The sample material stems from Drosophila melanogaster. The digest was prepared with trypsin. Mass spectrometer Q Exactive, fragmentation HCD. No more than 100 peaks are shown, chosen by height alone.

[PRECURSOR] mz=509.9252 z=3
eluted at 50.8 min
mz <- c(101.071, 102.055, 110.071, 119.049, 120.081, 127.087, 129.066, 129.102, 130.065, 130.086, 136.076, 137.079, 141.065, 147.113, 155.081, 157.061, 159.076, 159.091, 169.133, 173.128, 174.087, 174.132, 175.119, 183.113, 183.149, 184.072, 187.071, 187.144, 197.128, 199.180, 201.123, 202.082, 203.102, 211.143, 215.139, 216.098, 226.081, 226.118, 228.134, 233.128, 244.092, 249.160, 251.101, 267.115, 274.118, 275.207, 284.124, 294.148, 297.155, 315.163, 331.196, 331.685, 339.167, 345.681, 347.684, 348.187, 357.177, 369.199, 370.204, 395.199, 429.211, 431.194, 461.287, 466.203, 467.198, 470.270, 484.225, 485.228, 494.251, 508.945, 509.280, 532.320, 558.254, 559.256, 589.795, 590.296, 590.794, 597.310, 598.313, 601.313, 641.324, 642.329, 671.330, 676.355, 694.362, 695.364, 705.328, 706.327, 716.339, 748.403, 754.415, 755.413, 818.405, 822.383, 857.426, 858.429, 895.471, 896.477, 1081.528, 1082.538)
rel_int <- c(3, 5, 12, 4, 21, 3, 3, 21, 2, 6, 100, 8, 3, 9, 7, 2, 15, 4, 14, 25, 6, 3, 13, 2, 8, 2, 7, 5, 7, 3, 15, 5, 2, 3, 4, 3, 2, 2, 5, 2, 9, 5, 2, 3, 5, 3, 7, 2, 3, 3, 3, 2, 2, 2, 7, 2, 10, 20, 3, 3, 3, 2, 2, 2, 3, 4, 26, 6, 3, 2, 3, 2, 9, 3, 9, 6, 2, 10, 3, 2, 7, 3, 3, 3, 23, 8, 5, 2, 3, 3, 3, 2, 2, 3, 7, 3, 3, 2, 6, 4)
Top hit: NSLNEIYPLN[Deamidated]GHR
P(correct): 99%
Next best: none in contention
Molecular formula: C66H102N20O22; Mass error: +3.9 ppm; Explained intensity: 58%; Bond coverage: 10 of 12
Matched peaks:
ion	m/z
imm. E	102.055
imm. H	110.071
imm. Y	136.076
imm. Y 13C	137.079
internal SL-CO	173.128
a2	174.087
internal SL-CO 13C	174.132
y1	175.119
internal SL-H2O	183.113
internal PL-CO	183.149
b2-H2O	184.072
internal SL	201.123
b2	202.082
internal PL	211.143
internal NE-CO	216.098
internal NE-H2O	226.081
internal LN	228.134
internal NE	244.092
b3-H2O	297.155
b3	315.163
internal LNE-H2O	339.167
y6^2	347.684
y6^2 13C	348.187
internal LNE	357.177
y3	369.199
y3 13C	370.204
b4	429.211
y4-NH3	467.198
y4	484.225
y4 13C	485.228
b5	558.254
b5 13C	559.256
y5	597.310
y5 13C	598.313
b6	671.330
y6	694.362
y6 13C	695.364
y7	857.426
y7 13C	858.429